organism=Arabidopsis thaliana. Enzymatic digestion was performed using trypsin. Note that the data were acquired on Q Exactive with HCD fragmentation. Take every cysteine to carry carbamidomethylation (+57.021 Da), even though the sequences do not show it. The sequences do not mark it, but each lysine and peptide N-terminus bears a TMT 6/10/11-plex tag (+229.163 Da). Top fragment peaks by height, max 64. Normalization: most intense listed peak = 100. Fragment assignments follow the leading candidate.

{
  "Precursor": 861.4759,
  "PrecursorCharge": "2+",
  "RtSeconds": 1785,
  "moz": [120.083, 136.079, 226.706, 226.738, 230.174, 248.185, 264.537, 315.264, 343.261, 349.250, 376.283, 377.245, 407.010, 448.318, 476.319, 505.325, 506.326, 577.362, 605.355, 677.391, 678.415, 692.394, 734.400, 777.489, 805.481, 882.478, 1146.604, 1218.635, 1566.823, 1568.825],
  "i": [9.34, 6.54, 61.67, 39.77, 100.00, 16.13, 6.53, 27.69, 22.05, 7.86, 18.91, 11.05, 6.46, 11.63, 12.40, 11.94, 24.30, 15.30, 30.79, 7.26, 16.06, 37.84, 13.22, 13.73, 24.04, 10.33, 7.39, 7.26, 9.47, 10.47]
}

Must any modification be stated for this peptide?
No modification to report.

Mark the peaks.
120.083 (F immonium); 136.079 (Y immonium); 230.174 (whole tag); 315.264 (a1); 343.261 (b1); 376.283 (y1); 505.325 (y2); 506.326 (b2); 577.362 (b3); 678.415 (b4); 734.400 (y5)

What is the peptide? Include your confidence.
1. IYATYFGGDEK (prob. 99%)